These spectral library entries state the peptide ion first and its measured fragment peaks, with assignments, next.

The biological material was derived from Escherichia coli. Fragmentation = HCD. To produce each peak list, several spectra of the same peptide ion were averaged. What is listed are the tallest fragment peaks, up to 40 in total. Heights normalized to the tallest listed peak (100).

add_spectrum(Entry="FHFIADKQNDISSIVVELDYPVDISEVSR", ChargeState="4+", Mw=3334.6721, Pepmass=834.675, ms2=[(102.055,13,"Imm-E"),(120.081,19,"Imm-F"),(129.102,25),(136.076,89,"Imm-Y"),(169.134,15,"internal-PV-CO"),(175.119,19,"y1"),(183.149,9),(197.129,12,"internal-PV"),(272.172,47),(285.135,22,"b2"),(312.155,14,"internal-PVD"),(432.204,12,"b3"),(501.268,29,"y9++"),(577.296,18,"y5"),(582.799,9,"y10++"),(665.331,8,"b11++"),(690.380,20,"y6"),(734.357,10),(743.361,18,"b13-H2O++"),(752.366,15,"b13++"),(795.411,9),(799.903,24,"b14-H2O++"),(805.405,34,"y7"),(808.908,20,"b14++"),(825.926,12),(849.937,13,"b15-NH3++"),(858.442,31,"b15++"),(904.476,16,"y8"),(907.490,9),(907.978,12,"b16++"),(908.484,15,"b16++ isotope"),(972.498,11,"b17++"),(1001.528,100,"y9"),(1044.487,18),(1064.539,10),(1077.596,10),(1078.596,10),(1086.554,9,"b19++"),(1164.592,17,"y10"),(1279.619,16,"y11")])
Certainty: 0.99